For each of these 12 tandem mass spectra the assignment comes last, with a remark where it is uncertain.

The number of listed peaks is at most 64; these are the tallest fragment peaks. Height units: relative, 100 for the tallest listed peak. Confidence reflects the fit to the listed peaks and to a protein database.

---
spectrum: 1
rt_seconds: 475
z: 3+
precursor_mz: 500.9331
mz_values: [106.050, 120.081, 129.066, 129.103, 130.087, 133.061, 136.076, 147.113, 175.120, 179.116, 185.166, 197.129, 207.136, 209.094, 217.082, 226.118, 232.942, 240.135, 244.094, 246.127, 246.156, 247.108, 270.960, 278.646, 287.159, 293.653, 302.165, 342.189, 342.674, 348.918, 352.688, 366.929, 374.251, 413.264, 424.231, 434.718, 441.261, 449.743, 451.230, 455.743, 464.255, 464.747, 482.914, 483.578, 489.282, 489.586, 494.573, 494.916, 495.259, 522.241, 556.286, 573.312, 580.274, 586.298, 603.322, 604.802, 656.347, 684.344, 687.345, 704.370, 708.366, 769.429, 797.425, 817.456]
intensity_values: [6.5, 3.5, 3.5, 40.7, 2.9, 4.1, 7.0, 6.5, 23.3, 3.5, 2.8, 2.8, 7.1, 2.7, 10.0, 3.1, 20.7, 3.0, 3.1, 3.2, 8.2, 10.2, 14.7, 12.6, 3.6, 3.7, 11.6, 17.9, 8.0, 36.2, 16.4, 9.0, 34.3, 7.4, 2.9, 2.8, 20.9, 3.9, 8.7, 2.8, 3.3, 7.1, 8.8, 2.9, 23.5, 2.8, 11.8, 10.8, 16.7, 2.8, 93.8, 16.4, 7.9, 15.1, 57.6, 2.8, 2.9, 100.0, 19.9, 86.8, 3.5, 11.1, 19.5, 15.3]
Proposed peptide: [Carbamidomethyl]-RQVDQLTNDKAR (75%)
Peak annotations:
* 175.120 = y1+
* 246.156 = y2+
* 374.251 = y3+
* 489.282 = y4+
* 603.322 = y5+
* 302.165 = y5++
* 704.370 = y6+
* 352.688 = y6++
* 817.456 = y7+
* 342.189 = b2+
* 441.261 = b3+
* 556.286 = b4+
* 278.646 = b4++
* 684.344 = b5+
* 342.674 = b5++
* 797.425 = b6+
* 449.743 = b7++
* 179.116 = y3-NH3++
* 586.298 = y5-NH3+
* 293.653 = y5-NH3++
* 687.345 = y6-NH3+
* 464.255 = y8-H2O++
* 464.747 = y8-NH3++
* 424.231 = b3-NH3+
* 413.264 = a3+
* 656.347 = a5+
* 769.429 = a6+
* 495.259 = precursor-NH3+++
* 244.094 = internal DQ

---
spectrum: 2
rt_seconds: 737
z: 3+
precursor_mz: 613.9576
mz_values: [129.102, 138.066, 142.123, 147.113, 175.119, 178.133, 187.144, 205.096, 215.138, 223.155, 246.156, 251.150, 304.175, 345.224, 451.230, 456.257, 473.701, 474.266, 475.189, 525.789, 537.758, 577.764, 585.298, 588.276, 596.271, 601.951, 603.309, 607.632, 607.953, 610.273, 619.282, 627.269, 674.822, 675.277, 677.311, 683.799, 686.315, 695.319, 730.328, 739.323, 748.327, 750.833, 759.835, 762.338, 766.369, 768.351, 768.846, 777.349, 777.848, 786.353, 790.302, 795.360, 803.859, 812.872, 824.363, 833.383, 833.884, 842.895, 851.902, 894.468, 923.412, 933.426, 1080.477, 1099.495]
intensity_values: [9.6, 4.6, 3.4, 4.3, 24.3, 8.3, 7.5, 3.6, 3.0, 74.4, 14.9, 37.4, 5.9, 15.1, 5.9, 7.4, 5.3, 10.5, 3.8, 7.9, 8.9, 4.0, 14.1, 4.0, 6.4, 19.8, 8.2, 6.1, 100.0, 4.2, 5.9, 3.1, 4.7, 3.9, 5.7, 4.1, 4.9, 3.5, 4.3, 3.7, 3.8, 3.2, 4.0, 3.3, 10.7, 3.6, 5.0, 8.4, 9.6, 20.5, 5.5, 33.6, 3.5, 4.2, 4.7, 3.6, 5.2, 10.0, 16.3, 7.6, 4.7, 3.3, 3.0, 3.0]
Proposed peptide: HIAEEADRKYEEVAR and an aluminium ion in place of three protons (+23.958 Da), position not fixed by the fragments (90%)
Peak annotations:
* 175.119 = y1+
* 246.156 = y2+
* 345.224 = y3+
* 474.266 = y4+
* 603.309 = y5+
* 766.369 = y6+
* 894.468 = y7+
* 525.789 = y8++
* 695.319 = y11++
* 759.835 = y12++
* 795.360 = y13++
* 851.902 = y14++
* 251.150 = b2+
* 451.230 = b4+
* 790.302 = b7+
* 473.701 = b8++
* 619.282 = b10++
* 683.799 = b11++
* 748.327 = b12++
* 833.383 = b14++
* 456.257 = y4-H2O+
* 585.298 = y5-H2O+
* 686.315 = y11-H2O++
* 750.833 = y12-H2O++
* 786.353 = y13-H2O++
* 842.895 = y14-H2O++
* 304.175 = b3-H2O+
* 610.273 = b10-H2O++
* 739.323 = b12-H2O++
* 824.363 = b14-H2O++
* 223.155 = a2+
* 607.953 = precursor-H2O+++
* 833.884 = b14++ isotope

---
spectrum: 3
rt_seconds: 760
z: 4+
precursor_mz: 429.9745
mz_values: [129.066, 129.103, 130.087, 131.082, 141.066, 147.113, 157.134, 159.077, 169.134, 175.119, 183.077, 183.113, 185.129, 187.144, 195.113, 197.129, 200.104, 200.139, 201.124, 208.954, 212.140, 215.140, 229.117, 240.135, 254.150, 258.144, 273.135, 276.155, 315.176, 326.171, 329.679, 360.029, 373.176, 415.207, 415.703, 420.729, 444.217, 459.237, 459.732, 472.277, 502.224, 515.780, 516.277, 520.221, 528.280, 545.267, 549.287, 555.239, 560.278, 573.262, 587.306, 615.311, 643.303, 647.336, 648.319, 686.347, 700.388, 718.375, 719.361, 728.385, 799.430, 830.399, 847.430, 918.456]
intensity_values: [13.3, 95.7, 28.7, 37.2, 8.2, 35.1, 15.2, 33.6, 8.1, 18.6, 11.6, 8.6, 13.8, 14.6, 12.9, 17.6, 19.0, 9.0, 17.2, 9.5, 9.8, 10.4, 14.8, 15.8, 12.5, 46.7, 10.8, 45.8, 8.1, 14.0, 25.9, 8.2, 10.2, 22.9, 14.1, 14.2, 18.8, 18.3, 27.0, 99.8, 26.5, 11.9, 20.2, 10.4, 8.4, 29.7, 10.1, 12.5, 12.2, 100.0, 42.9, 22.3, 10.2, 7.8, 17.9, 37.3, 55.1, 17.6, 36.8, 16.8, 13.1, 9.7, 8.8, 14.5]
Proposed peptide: ASREEILAQAKEN[Deamidated]EK (98%)
Modifications: deamidation on N13 | Chemical formula: C71H121N21O28
Peak annotations:
* 147.113 = y1+
* 276.155 = y2+
* 520.221 = y4+
* 648.319 = y5+
* 719.361 = y6+
* 847.430 = y7+
* 918.456 = y8+
* 459.732 = y8++
* 516.277 = y9++
* 549.287 = y14+++
* 159.077 = b2+
* 315.176 = b3+
* 444.217 = b4+
* 573.262 = b5+
* 686.347 = b6+
* 799.430 = b7+
* 129.103 = y1-H2O+
* 130.087 = y1-NH3+
* 258.144 = y2-H2O+
* 373.176 = y3-H2O+
* 502.224 = y4-H2O+
* 830.399 = y7-NH3+
* 415.207 = y7-H2O++
* 415.703 = y7-NH3++
* 141.066 = b2-H2O+
* 131.082 = a2+
* 545.267 = a5+
* 157.134 = internal LA-CO
* 185.129 = internal LA
* 200.104 = internal AQ
* 200.139 = internal AK
* 528.280 = internal REEI

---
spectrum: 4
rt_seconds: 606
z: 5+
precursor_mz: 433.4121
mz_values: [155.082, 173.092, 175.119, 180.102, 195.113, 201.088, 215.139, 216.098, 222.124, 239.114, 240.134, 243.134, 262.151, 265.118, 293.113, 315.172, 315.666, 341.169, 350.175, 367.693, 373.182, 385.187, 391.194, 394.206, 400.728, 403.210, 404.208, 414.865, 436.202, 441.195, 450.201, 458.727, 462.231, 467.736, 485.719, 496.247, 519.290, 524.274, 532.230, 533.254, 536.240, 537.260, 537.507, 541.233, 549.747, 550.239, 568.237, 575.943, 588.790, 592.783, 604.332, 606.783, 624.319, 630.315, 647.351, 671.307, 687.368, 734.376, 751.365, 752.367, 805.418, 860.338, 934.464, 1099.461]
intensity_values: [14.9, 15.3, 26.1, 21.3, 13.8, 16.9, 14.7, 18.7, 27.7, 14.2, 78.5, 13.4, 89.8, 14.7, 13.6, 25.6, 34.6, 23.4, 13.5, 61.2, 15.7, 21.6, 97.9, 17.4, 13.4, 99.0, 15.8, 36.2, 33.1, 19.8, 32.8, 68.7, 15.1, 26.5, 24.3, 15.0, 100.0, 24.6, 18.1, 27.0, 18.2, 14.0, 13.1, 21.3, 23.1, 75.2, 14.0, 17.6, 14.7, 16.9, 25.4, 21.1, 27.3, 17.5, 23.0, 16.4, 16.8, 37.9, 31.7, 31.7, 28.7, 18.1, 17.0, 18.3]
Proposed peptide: QKC[Carbamidomethyl]EETHAELEASQKESR picked at isotope +3 (90%)
Modifications: carbamidomethylation on C3 | Chemical formula: C86H142N28O35S
Peak annotations:
* 175.119 = y1+
* 262.151 = y2+
* 391.194 = y3+
* 519.290 = y4+
* 647.351 = y5+
* 734.376 = y6+
* 367.693 = y6++
* 805.418 = y7+
* 403.210 = y7++
* 934.464 = y8+
* 467.736 = y8++
* 524.274 = y9++
* 588.790 = y10++
* 624.319 = y11++
* 462.231 = y12+++
* 373.182 = y3-H2O+
* 630.315 = y5-NH3+
* 315.172 = y5-H2O++
* 315.666 = y5-NH3++
* 394.206 = y7-H2O++
* 458.727 = y8-H2O++
* 240.134 = b2-NH3+
* 173.092 = internal AE-CO
* 201.088 = internal AE
* 215.139 = internal EL-CO
* 216.098 = internal SQ
* 239.114 = internal TH
* 243.134 = internal EL

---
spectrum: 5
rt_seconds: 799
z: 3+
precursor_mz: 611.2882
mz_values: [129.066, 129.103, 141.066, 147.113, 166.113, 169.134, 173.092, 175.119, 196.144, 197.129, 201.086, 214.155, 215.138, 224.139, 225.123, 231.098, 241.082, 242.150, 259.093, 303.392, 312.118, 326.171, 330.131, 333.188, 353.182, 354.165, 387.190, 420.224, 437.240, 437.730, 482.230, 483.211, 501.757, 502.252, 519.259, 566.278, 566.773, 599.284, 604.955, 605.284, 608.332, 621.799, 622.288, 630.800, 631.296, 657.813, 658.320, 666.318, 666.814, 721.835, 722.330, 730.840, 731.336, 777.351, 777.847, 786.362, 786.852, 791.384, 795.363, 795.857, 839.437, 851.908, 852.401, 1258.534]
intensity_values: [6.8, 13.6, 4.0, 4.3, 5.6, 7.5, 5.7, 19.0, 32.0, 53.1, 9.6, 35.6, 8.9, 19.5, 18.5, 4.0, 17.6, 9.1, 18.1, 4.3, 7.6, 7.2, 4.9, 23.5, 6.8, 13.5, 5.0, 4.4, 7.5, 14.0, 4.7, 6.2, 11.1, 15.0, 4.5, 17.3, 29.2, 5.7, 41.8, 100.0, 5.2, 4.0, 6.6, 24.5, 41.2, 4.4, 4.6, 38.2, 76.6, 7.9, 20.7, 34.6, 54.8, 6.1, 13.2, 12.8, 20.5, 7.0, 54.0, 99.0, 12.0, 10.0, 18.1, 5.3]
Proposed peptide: QLEEAEEEAQRAN[Deamidated]ASR (90%)
Modifications: deamidation on N13 | Chemical formula: C72H118N24O32
Peak annotations:
* 175.119 = y1+
* 333.188 = y3+
* 519.259 = y5+
* 437.730 = y8++
* 502.252 = y9++
* 566.773 = y10++
* 631.296 = y11++
* 666.814 = y12++
* 731.336 = y13++
* 795.857 = y14++
* 852.401 = y15++
* 242.150 = b2+
* 622.288 = y11-H2O++
* 657.813 = y12-H2O++
* 722.330 = y13-H2O++
* 786.852 = y14-H2O++
* 224.139 = b2-H2O+
* 225.123 = b2-NH3+
* 353.182 = b3-H2O+
* 354.165 = b3-NH3+
* 482.230 = b4-H2O+
* 483.211 = b4-NH3+
* 777.351 = b14-NH3++
* 214.155 = a2+
* 605.284 = precursor-H2O+++
* 173.092 = internal EA-CO
* 201.086 = internal EA
* 231.098 = internal EE-CO
* 241.082 = internal EE-H2O
* 259.093 = internal EE
* 312.118 = internal EEA-H2O
* 330.131 = internal EEA
* 658.320 = y12-H2O++ isotope

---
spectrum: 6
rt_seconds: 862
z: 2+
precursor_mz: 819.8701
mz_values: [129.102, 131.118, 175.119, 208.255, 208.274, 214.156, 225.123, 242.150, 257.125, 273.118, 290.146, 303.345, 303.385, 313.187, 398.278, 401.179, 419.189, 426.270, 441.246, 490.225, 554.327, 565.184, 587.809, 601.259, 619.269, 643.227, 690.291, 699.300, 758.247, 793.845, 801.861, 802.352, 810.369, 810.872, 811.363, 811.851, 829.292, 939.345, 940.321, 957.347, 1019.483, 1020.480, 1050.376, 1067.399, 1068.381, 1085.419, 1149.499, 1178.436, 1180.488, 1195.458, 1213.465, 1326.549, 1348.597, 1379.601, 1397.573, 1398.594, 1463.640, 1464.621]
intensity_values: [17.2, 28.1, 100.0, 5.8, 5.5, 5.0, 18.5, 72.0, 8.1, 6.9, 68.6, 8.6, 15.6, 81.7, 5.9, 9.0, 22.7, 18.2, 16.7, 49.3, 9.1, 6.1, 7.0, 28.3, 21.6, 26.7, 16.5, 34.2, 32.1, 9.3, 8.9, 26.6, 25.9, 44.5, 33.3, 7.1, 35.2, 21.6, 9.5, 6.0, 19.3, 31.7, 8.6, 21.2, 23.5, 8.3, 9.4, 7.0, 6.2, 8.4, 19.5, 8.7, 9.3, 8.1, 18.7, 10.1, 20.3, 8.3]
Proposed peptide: IQALQQQADEAEDR + an aluminium ion in place of three protons (+23.958 Da) (site open) (90%)
Peak annotations:
* 175.119 = y1+
* 290.146 = y2+
* 419.189 = y3+
* 490.225 = y4+
* 619.269 = y5+
* 758.247 = y6+
* 829.292 = y7+
* 957.347 = y8+
* 1085.419 = y9+
* 1213.465 = y10+
* 1326.549 = y11+
* 1397.573 = y12+
* 699.300 = y12++
* 242.150 = b2+
* 313.187 = b3+
* 426.270 = b4+
* 554.327 = b5+
* 1020.480 = b9+
* 1149.499 = b10+
* 1464.621 = b13+
* 273.118 = y2-NH3+
* 401.179 = y3-H2O+
* 601.259 = y5-H2O+
* 939.345 = y8-H2O+
* 940.321 = y8-NH3+
* 1067.399 = y9-H2O+
* 1068.381 = y9-NH3+
* 1195.458 = y10-H2O+
* 690.291 = y12-H2O++
* 225.123 = b2-NH3+
* 214.156 = a2+
* 398.278 = a4+
* 810.872 = precursor-H2O++
* 811.363 = precursor-NH3++
* 257.125 = internal QQ
* 441.246 = internal QALQ

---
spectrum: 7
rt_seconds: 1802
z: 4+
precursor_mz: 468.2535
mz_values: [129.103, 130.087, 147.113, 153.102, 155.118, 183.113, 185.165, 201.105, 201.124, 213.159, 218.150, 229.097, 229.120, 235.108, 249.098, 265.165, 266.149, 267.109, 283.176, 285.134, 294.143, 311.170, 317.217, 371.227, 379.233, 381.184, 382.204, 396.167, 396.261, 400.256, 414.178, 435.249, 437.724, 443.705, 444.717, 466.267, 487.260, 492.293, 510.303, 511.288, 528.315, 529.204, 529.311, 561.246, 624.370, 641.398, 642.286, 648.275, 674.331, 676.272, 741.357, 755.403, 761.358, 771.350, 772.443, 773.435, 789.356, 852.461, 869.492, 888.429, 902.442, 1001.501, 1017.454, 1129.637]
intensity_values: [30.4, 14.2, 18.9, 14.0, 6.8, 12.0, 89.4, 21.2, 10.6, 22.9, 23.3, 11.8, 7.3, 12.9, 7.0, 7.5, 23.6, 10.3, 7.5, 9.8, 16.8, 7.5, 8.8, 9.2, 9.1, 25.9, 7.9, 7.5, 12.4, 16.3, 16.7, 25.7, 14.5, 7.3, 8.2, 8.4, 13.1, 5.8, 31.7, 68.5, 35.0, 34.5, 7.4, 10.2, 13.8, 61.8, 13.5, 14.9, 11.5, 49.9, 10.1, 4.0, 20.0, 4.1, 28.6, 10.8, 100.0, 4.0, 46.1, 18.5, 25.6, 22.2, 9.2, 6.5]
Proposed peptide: VLDFEHFLPMLQT[Dehydrated]VAK (90%)
Modifications: dehydration on T13 | Chemical formula: C89H136N20O22S
Peak annotations:
* 147.113 = y1+
* 218.150 = y2+
* 317.217 = y3+
* 400.256 = y4+
* 528.315 = y5+
* 641.398 = y6+
* 772.443 = y7+
* 869.492 = y8+
* 435.249 = y8++
* 1129.637 = y10+
* 213.159 = b2+
* 741.357 = b6+
* 888.429 = b7+
* 444.717 = b7++
* 1001.501 = b8+
* 129.103 = y1-H2O+
* 130.087 = y1-NH3+
* 201.124 = y2-NH3+
* 510.303 = y5-H2O+
* 511.288 = y5-NH3+
* 624.370 = y6-NH3+
* 755.403 = y7-NH3+
* 852.461 = y8-NH3+
* 185.165 = a2+
* 155.118 = internal T[Dehydrated]V-CO
* 183.113 = internal T[Dehydrated]V
* 229.120 = internal LD
* 249.098 = internal EH-H2O
* 267.109 = internal EH
* 285.134 = internal HF
* 311.170 = internal QT[Dehydrated]V
* 396.167 = internal FEH-H2O
* 414.178 = internal FEH
* 529.204 = internal DFEH
* 561.246 = internal FEHF

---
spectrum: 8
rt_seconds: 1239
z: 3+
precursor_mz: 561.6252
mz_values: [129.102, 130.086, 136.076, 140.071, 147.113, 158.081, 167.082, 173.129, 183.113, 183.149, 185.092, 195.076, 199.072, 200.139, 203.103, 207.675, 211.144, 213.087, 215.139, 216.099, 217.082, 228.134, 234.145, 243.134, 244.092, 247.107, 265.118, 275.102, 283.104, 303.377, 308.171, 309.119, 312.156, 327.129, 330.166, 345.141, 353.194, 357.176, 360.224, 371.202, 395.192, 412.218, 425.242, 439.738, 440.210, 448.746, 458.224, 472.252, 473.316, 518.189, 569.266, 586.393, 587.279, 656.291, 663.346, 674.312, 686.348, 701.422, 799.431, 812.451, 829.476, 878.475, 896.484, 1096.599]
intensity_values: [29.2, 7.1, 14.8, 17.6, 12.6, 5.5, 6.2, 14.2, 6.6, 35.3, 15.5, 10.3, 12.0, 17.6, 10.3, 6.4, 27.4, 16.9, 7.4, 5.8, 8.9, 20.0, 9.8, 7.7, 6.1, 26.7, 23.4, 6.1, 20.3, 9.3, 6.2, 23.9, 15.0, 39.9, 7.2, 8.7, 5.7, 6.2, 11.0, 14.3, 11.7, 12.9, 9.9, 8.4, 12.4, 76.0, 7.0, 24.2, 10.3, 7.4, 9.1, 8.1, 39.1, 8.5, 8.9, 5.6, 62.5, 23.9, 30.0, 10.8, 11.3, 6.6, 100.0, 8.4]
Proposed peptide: no peptide assigned

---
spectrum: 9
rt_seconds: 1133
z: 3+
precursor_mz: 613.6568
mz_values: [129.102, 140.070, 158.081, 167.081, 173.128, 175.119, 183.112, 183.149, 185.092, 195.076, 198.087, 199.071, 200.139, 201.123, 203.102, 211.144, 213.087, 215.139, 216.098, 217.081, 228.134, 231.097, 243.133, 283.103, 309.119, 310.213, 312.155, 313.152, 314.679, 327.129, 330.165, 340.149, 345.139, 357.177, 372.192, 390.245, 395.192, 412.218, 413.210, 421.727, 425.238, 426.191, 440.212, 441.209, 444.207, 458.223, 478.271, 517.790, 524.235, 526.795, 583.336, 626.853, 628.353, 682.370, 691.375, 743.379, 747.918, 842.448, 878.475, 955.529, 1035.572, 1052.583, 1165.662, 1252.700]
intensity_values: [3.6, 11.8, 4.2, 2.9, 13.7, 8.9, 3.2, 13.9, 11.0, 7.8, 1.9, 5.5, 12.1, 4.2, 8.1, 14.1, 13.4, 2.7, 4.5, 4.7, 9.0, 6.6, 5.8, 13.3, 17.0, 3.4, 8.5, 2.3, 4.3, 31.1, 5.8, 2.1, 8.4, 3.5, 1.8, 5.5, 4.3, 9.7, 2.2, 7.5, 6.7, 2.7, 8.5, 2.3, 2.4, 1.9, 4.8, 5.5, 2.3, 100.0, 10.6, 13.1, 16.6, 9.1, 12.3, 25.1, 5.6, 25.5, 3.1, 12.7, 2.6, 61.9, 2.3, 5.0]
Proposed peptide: unassigned

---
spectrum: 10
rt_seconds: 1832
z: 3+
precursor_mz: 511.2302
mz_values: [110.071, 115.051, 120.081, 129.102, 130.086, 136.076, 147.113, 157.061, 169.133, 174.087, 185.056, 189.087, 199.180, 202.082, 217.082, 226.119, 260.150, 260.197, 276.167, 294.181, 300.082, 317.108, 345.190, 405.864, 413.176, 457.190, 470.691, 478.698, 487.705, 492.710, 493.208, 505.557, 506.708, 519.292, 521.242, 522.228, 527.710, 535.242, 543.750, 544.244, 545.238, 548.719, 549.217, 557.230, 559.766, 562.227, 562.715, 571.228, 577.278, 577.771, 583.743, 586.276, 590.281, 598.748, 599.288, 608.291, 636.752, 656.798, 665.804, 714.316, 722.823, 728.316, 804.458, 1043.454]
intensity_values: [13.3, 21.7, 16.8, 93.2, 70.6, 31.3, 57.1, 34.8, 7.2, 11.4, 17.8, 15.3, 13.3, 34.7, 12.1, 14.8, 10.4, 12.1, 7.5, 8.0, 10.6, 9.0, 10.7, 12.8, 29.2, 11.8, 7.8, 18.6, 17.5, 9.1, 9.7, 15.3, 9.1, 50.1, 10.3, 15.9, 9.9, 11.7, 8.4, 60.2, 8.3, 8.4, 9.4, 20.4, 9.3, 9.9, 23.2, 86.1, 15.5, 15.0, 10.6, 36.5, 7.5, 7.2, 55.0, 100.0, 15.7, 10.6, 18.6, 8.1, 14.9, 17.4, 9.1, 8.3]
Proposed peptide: SNDPVATAFAEMLK with a calcium ion in place of two protons (+37.947 Da) (unlocalised) (40%)
Peak annotations:
* 147.113 = y1+
* 260.197 = y2+
* 559.766 = y10++
* 608.291 = y11++
* 405.864 = y11+++
* 665.804 = y12++
* 722.823 = y13++
* 202.082 = b2+
* 317.108 = b3+
* 129.102 = y1-H2O+
* 130.086 = y1-NH3+
* 599.288 = y11-H2O++
* 656.798 = y12-H2O++
* 714.316 = y13-NH3++
* 185.056 = b2-NH3+
* 300.082 = b3-NH3+
* 174.087 = a2+
* 505.557 = precursor-NH3+++
* 120.081 = immonium F

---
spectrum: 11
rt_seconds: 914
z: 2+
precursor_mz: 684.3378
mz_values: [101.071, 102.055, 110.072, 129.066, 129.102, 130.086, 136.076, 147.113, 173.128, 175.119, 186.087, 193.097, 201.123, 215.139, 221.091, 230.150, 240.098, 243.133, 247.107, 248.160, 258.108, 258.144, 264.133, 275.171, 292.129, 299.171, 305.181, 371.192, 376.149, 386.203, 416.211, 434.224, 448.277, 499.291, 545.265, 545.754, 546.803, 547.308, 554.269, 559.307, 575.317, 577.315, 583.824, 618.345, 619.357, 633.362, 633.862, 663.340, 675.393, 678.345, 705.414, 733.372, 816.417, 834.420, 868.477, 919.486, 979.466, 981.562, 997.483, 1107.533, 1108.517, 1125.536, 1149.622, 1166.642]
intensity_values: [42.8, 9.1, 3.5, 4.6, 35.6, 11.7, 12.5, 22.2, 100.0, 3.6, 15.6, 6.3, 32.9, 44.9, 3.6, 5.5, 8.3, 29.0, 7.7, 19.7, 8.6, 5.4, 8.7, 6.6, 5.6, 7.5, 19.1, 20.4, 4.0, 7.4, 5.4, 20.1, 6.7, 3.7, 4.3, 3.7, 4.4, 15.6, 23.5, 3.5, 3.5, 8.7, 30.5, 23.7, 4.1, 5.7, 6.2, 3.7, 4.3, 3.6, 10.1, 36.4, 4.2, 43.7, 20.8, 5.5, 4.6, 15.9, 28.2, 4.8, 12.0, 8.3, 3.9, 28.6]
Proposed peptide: LEQYTS[Formyl]AIEGTK (90%)
Modifications: formylation on S6 | Chemical formula: C59H94N14O23
Peak annotations:
* 147.113 = y1+
* 248.160 = y2+
* 305.181 = y3+
* 434.224 = y4+
* 547.308 = y5+
* 618.345 = y6+
* 733.372 = y7+
* 834.420 = y8+
* 997.483 = y9+
* 1125.536 = y10+
* 243.133 = b2+
* 371.192 = b3+
* 129.102 = y1-H2O+
* 130.086 = y1-NH3+
* 230.150 = y2-H2O+
* 416.211 = y4-H2O+
* 816.417 = y8-H2O+
* 979.466 = y9-H2O+
* 1107.533 = y10-H2O+
* 1108.517 = y10-NH3+
* 554.269 = y10-H2O++
* 215.139 = a2+
* 240.098 = internal EQ-H2O
* 258.108 = internal EQ
* 264.133 = internal QY-CO
* 292.129 = internal QY
* 101.071 = immonium Q
* 102.055 = immonium E
* 136.076 = immonium Y

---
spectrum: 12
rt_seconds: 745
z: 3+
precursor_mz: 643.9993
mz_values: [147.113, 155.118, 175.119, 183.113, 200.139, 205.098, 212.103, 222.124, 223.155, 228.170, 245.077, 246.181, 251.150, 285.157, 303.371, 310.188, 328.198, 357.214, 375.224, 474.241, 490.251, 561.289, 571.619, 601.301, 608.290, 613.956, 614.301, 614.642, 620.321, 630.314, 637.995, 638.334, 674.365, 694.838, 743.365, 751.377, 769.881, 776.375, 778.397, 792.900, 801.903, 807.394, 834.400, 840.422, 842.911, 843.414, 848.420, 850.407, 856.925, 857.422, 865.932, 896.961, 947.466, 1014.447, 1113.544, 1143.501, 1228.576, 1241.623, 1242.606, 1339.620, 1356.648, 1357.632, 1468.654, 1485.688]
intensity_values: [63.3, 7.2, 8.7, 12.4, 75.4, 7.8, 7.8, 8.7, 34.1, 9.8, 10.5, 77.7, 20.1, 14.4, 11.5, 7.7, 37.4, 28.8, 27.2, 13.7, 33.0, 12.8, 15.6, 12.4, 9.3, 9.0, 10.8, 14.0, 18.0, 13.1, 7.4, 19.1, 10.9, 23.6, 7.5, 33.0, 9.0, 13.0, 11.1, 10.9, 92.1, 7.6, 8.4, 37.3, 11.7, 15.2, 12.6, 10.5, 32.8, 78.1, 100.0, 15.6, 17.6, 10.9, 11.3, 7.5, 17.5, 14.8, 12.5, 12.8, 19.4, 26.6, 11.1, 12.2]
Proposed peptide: AKQTLENERGELAN[Deamidated]EVK (99%)
Modifications: deamidation on N14 | Chemical formula: C80H136N24O31
Peak annotations:
* 147.113 = y1+
* 246.181 = y2+
* 375.224 = y3+
* 490.251 = y4+
* 561.289 = y5+
* 630.314 = y11++
* 694.838 = y12++
* 751.377 = y13++
* 801.903 = y14++
* 865.932 = y15++
* 620.321 = y16+++
* 200.139 = b2+
* 328.198 = b3+
* 778.397 = b14++
* 842.911 = b15++
* 228.170 = y2-H2O+
* 357.214 = y3-H2O+
* 843.414 = y8-NH3+
* 1241.623 = y11-H2O+
* 1242.606 = y11-NH3+
* 792.900 = y14-H2O++
* 856.925 = y15-H2O++
* 857.422 = y15-NH3++
* 183.113 = b2-NH3+
* 310.188 = b3-H2O+
* 769.881 = b14-NH3++
* 834.400 = b15-NH3++
* 637.995 = precursor-H2O+++
* 245.077 = internal N[Deamidated]E

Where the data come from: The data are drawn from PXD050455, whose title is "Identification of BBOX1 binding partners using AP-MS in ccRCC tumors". The sample was taken from Homo sapiens. The sample: material: cell-derived xenograft tumor; extract: HA-agarose immunoprecipitate, tryptic digest. For digestion, trypsin was used. For these measurements the instrument was Q Exactive HF and fragmentation was done by HCD.